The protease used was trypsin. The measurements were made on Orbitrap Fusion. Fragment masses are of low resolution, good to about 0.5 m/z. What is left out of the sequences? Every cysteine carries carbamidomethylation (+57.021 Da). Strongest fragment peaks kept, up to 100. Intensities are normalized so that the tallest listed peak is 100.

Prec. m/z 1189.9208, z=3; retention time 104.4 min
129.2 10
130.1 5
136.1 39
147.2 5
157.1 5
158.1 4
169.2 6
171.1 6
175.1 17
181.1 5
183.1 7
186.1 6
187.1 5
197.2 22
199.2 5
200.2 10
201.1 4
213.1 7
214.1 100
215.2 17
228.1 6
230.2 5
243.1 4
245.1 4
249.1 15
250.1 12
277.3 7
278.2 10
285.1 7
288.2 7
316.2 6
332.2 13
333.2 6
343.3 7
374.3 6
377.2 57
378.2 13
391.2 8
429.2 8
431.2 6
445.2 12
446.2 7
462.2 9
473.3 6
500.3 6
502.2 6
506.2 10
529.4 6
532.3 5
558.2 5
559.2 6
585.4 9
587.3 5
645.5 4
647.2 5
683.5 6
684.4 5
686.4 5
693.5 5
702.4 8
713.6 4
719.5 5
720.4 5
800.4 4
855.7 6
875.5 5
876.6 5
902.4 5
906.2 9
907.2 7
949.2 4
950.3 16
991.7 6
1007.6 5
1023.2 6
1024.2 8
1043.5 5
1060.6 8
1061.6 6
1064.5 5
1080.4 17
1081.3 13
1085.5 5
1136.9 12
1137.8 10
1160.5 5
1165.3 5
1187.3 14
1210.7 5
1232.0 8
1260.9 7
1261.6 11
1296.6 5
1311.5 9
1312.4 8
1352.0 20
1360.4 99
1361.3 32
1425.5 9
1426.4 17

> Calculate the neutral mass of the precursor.
It comes to 3566.741 Da, via (m/z − 1.00728) × 3.

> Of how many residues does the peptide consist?
It contains 31 residues.

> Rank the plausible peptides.
VNYLGGDMPTFTLNFSRPGNQVVGQYYNFLR (confidence 99%)

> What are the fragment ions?
b2 (214.1) | b3 (377.2) | Imm-Y (136.1) | b2-NH3 (197.2) | y18^2+ (1080.4) | y1 (175.1) | y20^2+ (1187.3) | b3 iso1 (378.2) | y19^2+ (1136.9) | y22^2+ (1311.5) | a4 (462.2) | y15^2+ (906.2) | y24^2+ (1425.5) | y8 (1060.6) | y2 (288.2) | a2 (186.1) | y17^2+ (1023.2) | y8 iso1 (1061.6) | b4-NH3 (473.3) | b12 (1296.6) | y4-NH3 (532.3) | b6-NH3 (587.3) | b7 (719.5) | y8-NH3 (1043.5) | y6 (875.5) | y1-H2O (157.1)

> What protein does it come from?
Glutamate decarboxylase (gadB, I7G5Y1), residues 310 to 340 (not unique: other genes encoding it, 1).